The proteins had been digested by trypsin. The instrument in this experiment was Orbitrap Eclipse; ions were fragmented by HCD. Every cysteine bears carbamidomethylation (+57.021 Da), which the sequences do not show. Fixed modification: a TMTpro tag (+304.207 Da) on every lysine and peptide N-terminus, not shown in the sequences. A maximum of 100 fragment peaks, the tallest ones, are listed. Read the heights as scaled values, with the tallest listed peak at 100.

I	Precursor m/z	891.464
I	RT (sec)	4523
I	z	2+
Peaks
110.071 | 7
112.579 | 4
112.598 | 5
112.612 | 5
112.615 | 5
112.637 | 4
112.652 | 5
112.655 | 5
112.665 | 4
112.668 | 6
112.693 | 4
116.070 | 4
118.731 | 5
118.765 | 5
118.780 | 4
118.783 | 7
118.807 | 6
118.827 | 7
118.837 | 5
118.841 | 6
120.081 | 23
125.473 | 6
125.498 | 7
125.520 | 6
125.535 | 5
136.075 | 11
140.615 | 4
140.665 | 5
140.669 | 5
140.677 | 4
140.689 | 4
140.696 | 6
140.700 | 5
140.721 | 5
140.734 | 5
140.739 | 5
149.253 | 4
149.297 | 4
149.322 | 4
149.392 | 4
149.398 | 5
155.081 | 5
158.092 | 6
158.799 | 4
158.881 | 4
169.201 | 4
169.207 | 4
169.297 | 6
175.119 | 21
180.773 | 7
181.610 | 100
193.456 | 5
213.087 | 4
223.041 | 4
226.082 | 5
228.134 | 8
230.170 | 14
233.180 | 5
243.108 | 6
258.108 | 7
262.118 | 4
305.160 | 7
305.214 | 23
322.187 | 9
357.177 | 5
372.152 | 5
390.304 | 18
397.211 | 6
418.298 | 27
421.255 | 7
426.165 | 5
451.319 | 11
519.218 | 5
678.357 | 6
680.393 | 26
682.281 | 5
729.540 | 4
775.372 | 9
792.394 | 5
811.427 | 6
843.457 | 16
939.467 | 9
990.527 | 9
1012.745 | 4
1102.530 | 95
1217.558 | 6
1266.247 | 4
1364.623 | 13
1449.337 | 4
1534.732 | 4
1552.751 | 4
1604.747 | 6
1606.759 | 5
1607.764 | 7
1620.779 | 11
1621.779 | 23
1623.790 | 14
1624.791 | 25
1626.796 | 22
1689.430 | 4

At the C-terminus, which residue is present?
R (arginine).

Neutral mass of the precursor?
Computed: 1780.913 Da. Method: (m/z − 1.00728) × 2.

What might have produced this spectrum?
LFDYFNQEVFR (99%)

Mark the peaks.
imm F 120.081, imm Y 136.075, y1-NH3 158.092, y1 175.119, y2-NH3 305.160, cleaved tag 305.214, y2 322.187, int(QEV) 357.177, int(NQE) 372.152, a1 390.304, b1 418.298, y3 421.255, int(FDY) 426.165, int(FNQE) 519.218, y5 678.357, b3 680.393, y6-NH3 775.372, y6 792.394, b4 843.457, y7 939.467, b5 990.527, y8 1102.530, y9 1217.558, y10 1364.623

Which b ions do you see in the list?
b1, b3, b4 and b5.

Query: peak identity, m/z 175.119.
The ion y1 gives the peak at m/z 175.119; it corresponds to the last residue (R), charge 1+.